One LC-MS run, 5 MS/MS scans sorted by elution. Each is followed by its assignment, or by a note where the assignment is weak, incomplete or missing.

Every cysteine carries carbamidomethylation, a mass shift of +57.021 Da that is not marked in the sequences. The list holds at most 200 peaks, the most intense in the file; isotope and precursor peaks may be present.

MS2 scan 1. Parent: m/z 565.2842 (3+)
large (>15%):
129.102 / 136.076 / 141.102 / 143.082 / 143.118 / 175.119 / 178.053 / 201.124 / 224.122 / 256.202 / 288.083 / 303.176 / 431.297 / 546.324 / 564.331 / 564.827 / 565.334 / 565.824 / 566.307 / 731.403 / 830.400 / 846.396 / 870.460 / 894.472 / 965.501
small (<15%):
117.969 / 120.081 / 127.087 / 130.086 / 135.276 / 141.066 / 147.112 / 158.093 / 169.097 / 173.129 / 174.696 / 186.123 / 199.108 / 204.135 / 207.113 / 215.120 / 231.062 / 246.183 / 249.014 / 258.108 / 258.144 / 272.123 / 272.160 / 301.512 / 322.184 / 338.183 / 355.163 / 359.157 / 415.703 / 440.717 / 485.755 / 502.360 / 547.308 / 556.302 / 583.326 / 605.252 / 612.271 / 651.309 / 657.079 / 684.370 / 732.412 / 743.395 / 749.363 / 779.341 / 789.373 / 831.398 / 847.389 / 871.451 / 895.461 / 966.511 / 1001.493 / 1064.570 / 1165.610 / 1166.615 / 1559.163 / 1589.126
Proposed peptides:
1. AADDGVTVAYGQN(deam)GKVK (prob. 99%)
Fragment annotation:
m/z 147.11: y(1)
m/z 246.18: y(2)
m/z 431.30: y(4)
m/z 546.32: y(5)
m/z 731.40: y(7)
m/z 894.47: y(8)
m/z 965.50: y(9)
m/z 1064.57: y(10)
m/z 1165.61: y(11)
m/z 143.08: b(2)
m/z 258.11: b(3)
m/z 129.10: y(1)-H2O
m/z 130.09: y(1)-NH3
m/z 258.14: int. GVT
m/z 272.12: int. DGV
m/z 272.16: int. TVA
m/z 288.08: int. DDG
m/z 136.08: Y immonium
m/z 732.41: y(7) 13C
m/z 966.51: y(9) 13C
m/z 1166.62: y(11) 13C

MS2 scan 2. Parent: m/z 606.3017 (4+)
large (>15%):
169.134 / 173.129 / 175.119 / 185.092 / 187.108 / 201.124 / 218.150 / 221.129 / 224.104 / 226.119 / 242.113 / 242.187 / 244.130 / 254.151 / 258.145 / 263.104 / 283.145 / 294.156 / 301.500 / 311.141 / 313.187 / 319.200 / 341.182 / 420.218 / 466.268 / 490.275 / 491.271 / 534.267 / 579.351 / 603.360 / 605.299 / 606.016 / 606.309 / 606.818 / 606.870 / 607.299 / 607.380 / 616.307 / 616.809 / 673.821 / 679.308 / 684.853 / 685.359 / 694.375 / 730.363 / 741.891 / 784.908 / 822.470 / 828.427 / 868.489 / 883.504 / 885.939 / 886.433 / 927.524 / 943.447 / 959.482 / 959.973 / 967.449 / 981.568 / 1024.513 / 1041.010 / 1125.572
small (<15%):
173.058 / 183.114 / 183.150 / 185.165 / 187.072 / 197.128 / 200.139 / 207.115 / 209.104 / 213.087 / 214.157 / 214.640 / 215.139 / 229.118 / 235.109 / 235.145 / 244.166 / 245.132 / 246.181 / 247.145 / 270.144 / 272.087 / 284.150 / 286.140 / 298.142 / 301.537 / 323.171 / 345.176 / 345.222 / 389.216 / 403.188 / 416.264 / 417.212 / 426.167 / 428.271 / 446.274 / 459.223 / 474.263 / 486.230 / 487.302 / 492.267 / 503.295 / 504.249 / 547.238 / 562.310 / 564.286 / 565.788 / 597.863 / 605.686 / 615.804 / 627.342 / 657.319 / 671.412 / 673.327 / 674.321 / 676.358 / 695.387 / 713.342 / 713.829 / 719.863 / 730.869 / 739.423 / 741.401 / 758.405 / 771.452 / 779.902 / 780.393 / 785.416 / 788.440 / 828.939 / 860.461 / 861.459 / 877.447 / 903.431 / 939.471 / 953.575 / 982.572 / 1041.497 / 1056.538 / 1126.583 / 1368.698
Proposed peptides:
1. SPGVYFDSSIDKTSDKDIFTAK at M+1 (prob. 99%)
Fragment annotation:
m/z 218.15: y(2)
m/z 319.20: y(3)
m/z 466.27: y(4)
m/z 579.35: y(5)
m/z 694.38: y(6)
m/z 822.47: y(7)
m/z 1024.51: y(9)
m/z 1125.57: y(10)
m/z 627.34: y(11)++
m/z 1368.70: y(12)
m/z 684.85: y(12)++
m/z 741.40: y(13)++
m/z 784.91: y(14)++
m/z 828.43: y(15)++
m/z 885.94: y(16)++
m/z 959.48: y(17)++
m/z 1041.01: y(18)++
m/z 185.09: b(2)
m/z 242.11: b(3)
m/z 341.18: b(4)
m/z 504.25: b(5)
m/z 200.14: y(2)-H2O
m/z 201.12: y(2)-NH3
m/z 676.36: y(6)-H2O
m/z 224.10: b(3)-H2O
m/z 323.17: b(4)-H2O
m/z 486.23: b(5)-H2O
m/z 313.19: a(4)
m/z 254.15: int. PGV
m/z 345.18: int. DKT
m/z 417.21: int. PGVY
m/z 426.17: int. YFD
m/z 564.29: int. PGVYF
m/z 679.31: int. PGVYFD
m/z 685.36: y(12)++ 13C
m/z 785.42: y(14)++ 13C
m/z 886.43: y(16)++ 13C
m/z 1126.58: y(10) 13C

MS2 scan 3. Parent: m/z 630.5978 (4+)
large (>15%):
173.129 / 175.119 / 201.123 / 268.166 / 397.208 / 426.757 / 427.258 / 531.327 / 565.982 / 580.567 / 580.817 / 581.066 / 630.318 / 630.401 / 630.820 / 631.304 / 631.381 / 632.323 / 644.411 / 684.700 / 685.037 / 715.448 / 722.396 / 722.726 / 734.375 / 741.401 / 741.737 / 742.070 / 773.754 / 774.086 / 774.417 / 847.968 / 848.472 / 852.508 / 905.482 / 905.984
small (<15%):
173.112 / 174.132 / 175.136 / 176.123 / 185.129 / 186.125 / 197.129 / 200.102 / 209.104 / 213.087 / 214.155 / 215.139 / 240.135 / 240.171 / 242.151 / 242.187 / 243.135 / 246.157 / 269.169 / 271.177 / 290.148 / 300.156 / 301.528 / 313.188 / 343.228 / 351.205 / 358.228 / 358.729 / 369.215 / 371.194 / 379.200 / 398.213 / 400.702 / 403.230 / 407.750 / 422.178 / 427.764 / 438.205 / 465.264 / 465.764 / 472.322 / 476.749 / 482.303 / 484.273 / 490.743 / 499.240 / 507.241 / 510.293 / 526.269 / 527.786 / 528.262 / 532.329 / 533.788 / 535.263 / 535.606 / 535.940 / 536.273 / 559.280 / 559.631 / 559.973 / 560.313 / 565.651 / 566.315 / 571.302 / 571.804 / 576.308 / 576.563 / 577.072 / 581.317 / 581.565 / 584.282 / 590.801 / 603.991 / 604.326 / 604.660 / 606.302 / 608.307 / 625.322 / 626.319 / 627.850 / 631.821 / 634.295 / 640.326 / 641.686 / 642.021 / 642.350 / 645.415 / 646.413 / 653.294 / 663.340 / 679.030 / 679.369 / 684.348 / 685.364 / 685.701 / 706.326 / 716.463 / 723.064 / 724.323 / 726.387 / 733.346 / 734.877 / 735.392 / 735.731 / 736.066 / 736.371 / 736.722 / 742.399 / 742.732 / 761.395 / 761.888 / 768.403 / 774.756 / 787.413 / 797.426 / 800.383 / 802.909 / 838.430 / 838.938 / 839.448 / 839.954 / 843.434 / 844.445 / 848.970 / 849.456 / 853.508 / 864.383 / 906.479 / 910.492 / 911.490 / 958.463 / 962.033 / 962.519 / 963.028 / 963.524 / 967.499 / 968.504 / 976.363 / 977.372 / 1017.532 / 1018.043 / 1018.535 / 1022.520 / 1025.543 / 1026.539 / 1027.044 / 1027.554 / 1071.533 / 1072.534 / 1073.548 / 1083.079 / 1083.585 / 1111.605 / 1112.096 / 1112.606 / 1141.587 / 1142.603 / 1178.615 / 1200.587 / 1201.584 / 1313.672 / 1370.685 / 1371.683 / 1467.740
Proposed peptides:
1. SLPGLEIDGNR(me)VISSDHALKLDR (prob. 65%)
2. SLPGLEID(me)GNRVISSDHALKLDR (prob. 20%)
The doubt is over which residue is modified.
Fragment annotation, assuming the first:
m/z 175.12: y(1)
m/z 290.15: y(2)
m/z 403.23: y(3)
m/z 531.33: y(4)
m/z 644.41: y(5)
m/z 715.45: y(6)
m/z 358.23: y(6)++
m/z 852.51: y(7)
m/z 426.76: y(7)++
m/z 484.27: y(8)++
m/z 527.79: y(9)++
m/z 1141.59: y(10)
m/z 571.30: y(10)++
m/z 627.85: y(11)++
m/z 847.97: y(15)++
m/z 565.65: y(15)+++
m/z 905.48: y(16)++
m/z 603.99: y(16)+++
m/z 962.03: y(17)++
m/z 641.69: y(17)+++
m/z 1026.54: y(18)++
m/z 684.70: y(18)+++
m/z 1083.08: y(19)++
m/z 722.40: y(19)+++
m/z 1111.61: y(20)++
m/z 741.40: y(20)+++
m/z 773.75: y(21)+++
m/z 580.57: y(21)++++
m/z 201.12: b(2)
m/z 839.45: y(15)-NH3++
m/z 1017.53: y(18)-H2O++
m/z 768.40: b(15)-NH3++
m/z 173.13: a(2)
m/z 185.13: int. AL
m/z 209.10: int. HA
m/z 215.14: int. LE-CO
m/z 242.19: int. LK
m/z 243.14: int. LE
m/z 268.17: int. LPG
m/z 300.16: int. GLE
m/z 397.21: int. PGLE
m/z 510.29: int. PGLEI
m/z 625.32: int. PGLEID
m/z 174.13: a(2) 13C
m/z 176.12: y(1) 13C
m/z 269.17: int. LPG 13C
m/z 358.73: y(6)++ 13C
m/z 398.21: int. PGLE 13C
m/z 427.26: y(7)++ 13C
m/z 532.33: y(4) 13C
m/z 565.98: y(15)+++ 13C
m/z 566.32: y(15)+++ 13C2
m/z 571.80: y(10)++ 13C
m/z 580.82: y(21)++++ 13C
m/z 581.07: y(21)++++ 13C2
m/z 581.32: y(21)++++ 13C3
m/z 604.33: y(16)+++ 13C
m/z 604.66: y(16)+++ 13C2
m/z 642.02: y(17)+++ 13C
m/z 642.35: y(17)+++ 13C2
m/z 645.42: y(5) 13C
m/z 646.41: y(5) 13C2
m/z 685.04: y(18)+++ 13C
m/z 722.73: y(19)+++ 13C
m/z 723.06: y(19)+++ 13C2
m/z 741.74: y(20)+++ 13C
m/z 742.07: y(20)+++ 13C2
m/z 742.40: y(20)+++ 13C3
m/z 774.09: y(21)+++ 13C
m/z 774.42: y(21)+++ 13C2
m/z 774.76: y(21)+++ 13C3
m/z 839.95: y(15)-NH3++ 13C
m/z 848.47: y(15)++ 13C
m/z 848.97: y(15)++ 13C2
m/z 853.51: y(7) 13C
m/z 905.98: y(16)++ 13C
m/z 906.48: y(16)++ 13C2
m/z 1027.04: y(18)++ 13C
m/z 1027.55: y(18)++ 13C2
m/z 1083.59: y(19)++ 13C

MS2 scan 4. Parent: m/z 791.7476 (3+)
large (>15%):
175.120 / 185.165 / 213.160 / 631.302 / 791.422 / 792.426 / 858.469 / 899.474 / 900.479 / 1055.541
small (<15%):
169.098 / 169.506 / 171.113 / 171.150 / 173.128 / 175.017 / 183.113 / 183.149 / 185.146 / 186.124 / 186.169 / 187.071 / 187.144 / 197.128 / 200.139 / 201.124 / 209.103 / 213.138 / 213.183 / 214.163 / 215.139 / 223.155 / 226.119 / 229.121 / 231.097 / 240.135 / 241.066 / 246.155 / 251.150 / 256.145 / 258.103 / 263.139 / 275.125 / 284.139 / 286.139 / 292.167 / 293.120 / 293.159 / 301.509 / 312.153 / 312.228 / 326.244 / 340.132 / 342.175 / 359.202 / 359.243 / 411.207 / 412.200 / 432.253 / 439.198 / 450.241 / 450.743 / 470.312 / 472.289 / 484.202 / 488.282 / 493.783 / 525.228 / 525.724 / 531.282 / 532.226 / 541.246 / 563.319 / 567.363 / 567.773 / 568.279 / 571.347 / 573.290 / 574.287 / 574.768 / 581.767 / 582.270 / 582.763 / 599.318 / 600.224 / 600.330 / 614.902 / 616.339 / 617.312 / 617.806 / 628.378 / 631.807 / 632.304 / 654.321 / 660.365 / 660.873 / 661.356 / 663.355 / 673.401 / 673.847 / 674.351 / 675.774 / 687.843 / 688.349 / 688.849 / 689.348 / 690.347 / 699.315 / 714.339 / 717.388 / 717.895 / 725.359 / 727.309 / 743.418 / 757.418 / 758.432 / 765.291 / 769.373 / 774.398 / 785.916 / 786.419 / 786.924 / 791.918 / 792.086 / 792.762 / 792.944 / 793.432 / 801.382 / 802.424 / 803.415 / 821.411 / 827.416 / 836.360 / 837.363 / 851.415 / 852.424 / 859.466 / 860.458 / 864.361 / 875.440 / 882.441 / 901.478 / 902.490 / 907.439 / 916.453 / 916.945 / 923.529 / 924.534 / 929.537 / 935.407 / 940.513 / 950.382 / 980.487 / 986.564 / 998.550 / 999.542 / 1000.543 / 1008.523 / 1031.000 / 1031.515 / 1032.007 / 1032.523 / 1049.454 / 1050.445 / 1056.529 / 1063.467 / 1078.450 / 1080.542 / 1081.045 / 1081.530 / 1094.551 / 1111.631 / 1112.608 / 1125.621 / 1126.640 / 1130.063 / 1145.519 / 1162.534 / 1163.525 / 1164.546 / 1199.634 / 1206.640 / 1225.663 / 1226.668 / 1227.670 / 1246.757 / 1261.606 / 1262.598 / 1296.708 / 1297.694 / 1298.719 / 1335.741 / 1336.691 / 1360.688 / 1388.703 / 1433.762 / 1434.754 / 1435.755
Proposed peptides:
1. IVVTEMEHHANLVPWQELAR at M+1 (prob. 99%)
Fragment annotation:
m/z 175.12: y(1)
m/z 246.16: y(2)
m/z 359.24: y(3)
m/z 488.28: y(4)
m/z 616.34: y(5)
m/z 802.42: y(6)
m/z 899.47: y(7)
m/z 450.24: y(7)++
m/z 998.55: y(8)
m/z 1111.63: y(9)
m/z 1225.66: y(10)
m/z 1296.71: y(11)
m/z 1433.76: y(12)
m/z 717.39: y(12)++
m/z 980.49: y(16)++
m/z 1031.00: y(17)++
m/z 1080.54: y(18)++
m/z 1130.06: y(19)++
m/z 213.16: b(2)
m/z 312.23: b(3)
m/z 574.29: b(10)++
m/z 1261.61: b(11)
m/z 631.30: b(11)++
m/z 687.84: b(12)++
m/z 785.92: b(14)++
m/z 599.32: y(5)-NH3
m/z 882.44: y(7)-NH3
m/z 907.44: y(15)-NH3++
m/z 1055.54: b(18)-NH3++
m/z 185.17: a(2)
m/z 173.13: int. VT-CO
m/z 183.11: int. VT-H2O
m/z 197.13: int. VP
m/z 201.12: int. VT
m/z 209.10: int. HA
m/z 231.10: int. TE
m/z 256.15: int. PW-CO
m/z 275.13: int. HH
m/z 284.14: int. PW
m/z 412.20: int. PWQ
m/z 654.32: int. PWQEL
m/z 725.36: int. PWQELA
m/z 186.17: a(2) 13C
m/z 214.16: b(2) 13C
m/z 450.74: y(7)++ 13C
m/z 631.81: b(11)++ 13C
m/z 632.30: b(11)++ 13C2
m/z 688.35: b(12)++ 13C
m/z 688.85: b(12)++ 13C2
m/z 717.90: y(12)++ 13C
m/z 786.42: b(14)++ 13C
m/z 786.92: b(14)++ 13C2
m/z 900.48: y(7) 13C
m/z 901.48: y(7) 13C2
m/z 1081.05: y(18)++ 13C
m/z 1226.67: y(10) 13C
m/z 1227.67: y(10) 13C2
m/z 1434.75: y(12) 13C
m/z 1435.76: y(12) 13C2

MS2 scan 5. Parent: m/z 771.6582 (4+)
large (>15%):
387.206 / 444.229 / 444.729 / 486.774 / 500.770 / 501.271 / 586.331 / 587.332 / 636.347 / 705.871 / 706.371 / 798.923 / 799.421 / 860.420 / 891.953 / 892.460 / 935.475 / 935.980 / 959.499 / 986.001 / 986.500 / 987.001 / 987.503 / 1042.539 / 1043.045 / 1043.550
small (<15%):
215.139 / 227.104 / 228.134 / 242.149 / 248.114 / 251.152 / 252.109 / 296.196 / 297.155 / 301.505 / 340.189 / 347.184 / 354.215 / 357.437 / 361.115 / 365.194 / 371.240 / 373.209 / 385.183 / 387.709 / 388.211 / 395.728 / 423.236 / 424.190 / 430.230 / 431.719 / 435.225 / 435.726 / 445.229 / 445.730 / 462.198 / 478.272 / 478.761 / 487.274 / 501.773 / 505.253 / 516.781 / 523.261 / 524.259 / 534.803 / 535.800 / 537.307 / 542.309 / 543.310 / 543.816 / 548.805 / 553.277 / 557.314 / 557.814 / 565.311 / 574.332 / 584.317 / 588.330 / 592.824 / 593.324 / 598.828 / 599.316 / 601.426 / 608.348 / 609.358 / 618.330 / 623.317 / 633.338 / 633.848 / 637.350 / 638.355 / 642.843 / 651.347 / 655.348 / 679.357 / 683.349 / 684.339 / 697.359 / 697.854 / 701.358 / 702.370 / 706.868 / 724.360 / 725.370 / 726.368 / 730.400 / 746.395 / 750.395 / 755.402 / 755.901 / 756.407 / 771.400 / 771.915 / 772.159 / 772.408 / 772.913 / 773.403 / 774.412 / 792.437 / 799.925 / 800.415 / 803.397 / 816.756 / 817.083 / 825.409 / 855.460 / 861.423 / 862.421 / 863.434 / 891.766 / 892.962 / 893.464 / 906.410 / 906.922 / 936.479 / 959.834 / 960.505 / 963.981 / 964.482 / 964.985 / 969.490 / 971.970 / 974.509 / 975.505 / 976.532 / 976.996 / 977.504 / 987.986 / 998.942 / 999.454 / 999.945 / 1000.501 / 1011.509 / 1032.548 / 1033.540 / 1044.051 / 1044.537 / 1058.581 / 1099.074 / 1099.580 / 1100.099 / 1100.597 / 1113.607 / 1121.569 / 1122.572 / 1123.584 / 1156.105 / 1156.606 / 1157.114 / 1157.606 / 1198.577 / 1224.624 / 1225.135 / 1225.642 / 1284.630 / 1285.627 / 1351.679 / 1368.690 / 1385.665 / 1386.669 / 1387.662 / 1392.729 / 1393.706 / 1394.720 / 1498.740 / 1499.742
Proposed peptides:
1. HAGGTVIHNLITSWSVPEVVREN(deam)GGTPVR (prob. 99%)
Fragment annotation:
m/z 371.24: y(3)
m/z 586.33: y(6)
m/z 701.36: y(7)
m/z 592.82: y(11)++
m/z 705.87: y(13)++
m/z 755.40: y(14)++
m/z 798.92: y(15)++
m/z 891.95: y(16)++
m/z 935.48: y(17)++
m/z 986.00: y(18)++
m/z 1042.54: y(19)++
m/z 1099.07: y(20)++
m/z 1156.11: y(21)++
m/z 1224.62: y(22)++
m/z 816.76: y(22)+++
m/z 424.19: b(5)
m/z 523.26: b(6)
m/z 636.35: b(7)
m/z 387.21: b(8)++
m/z 444.23: b(9)++
m/z 500.77: b(10)++
m/z 1113.61: b(11)
m/z 557.31: b(11)++
m/z 651.35: b(13)++
m/z 354.22: y(3)-NH3
m/z 228.13: y(4)-NH3++
m/z 683.35: y(7)-H2O
m/z 684.34: y(7)-NH3
m/z 584.32: y(11)-NH3++
m/z 1392.73: y(13)-H2O
m/z 1393.71: y(13)-NH3
m/z 697.36: y(13)-NH3++
m/z 746.40: y(14)-H2O++
m/z 977.00: y(18)-H2O++
m/z 1033.54: y(19)-H2O++
m/z 248.11: b(3)-H2O
m/z 505.25: b(6)-H2O
m/z 618.33: b(7)-H2O
m/z 435.23: b(9)-H2O++
m/z 548.81: b(11)-NH3++
m/z 598.83: b(12)-H2O++
m/z 599.32: b(12)-NH3++
m/z 642.84: b(13)-NH3++
m/z 608.35: a(7)
m/z 215.14: int. IT
m/z 227.10: int. PE
m/z 251.15: int. IH
m/z 252.11: int. HN
m/z 365.19: int. IHN
m/z 462.20: int. TSWS
m/z 387.71: b(8)++ 13C
m/z 388.21: b(8)++ 13C2
m/z 435.73: b(9)-H2O++ 13C
m/z 444.73: b(9)++ 13C
m/z 445.23: b(9)++ 13C2
m/z 445.73: b(9)++ 13C3
m/z 501.27: b(10)++ 13C
m/z 501.77: b(10)++ 13C2
m/z 557.81: b(11)++ 13C
m/z 587.33: y(6) 13C
m/z 588.33: y(6) 13C2
m/z 593.32: y(11)++ 13C
m/z 637.35: b(7) 13C
m/z 638.36: b(7) 13C2
m/z 706.37: y(13)++ 13C
m/z 706.87: y(13)++ 13C2
m/z 755.90: y(14)++ 13C
m/z 756.41: y(14)++ 13C2
m/z 799.42: y(15)++ 13C
m/z 799.93: y(15)++ 13C2
m/z 817.08: y(22)+++ 13C
m/z 892.46: y(16)++ 13C
m/z 892.96: y(16)++ 13C2
m/z 893.46: y(16)++ 13C3
m/z 935.98: y(17)++ 13C
m/z 936.48: y(17)++ 13C2
m/z 977.50: y(18)-H2O++ 13C
m/z 986.50: y(18)++ 13C
m/z 987.00: y(18)++ 13C2
m/z 987.50: y(18)++ 13C3
m/z 1043.05: y(19)++ 13C
m/z 1043.55: y(19)++ 13C2
m/z 1044.05: y(19)++ 13C3
m/z 1099.58: y(20)++ 13C
m/z 1156.61: y(21)++ 13C
m/z 1157.11: y(21)++ 13C2
m/z 1157.61: y(21)++ 13C3
m/z 1225.14: y(22)++ 13C
m/z 1225.64: y(22)++ 13C2
m/z 1394.72: y(13)-NH3 13C

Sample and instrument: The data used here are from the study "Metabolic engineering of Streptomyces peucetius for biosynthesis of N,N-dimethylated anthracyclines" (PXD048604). The sample was taken from Streptomyces peucetius subsp. caesius. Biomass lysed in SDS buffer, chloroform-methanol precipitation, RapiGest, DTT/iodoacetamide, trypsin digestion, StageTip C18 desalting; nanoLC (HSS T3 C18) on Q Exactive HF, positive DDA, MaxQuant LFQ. Proteins were cut into peptides with trypsin. Fragment spectra were generated by HCD and measured on Q Exactive HF.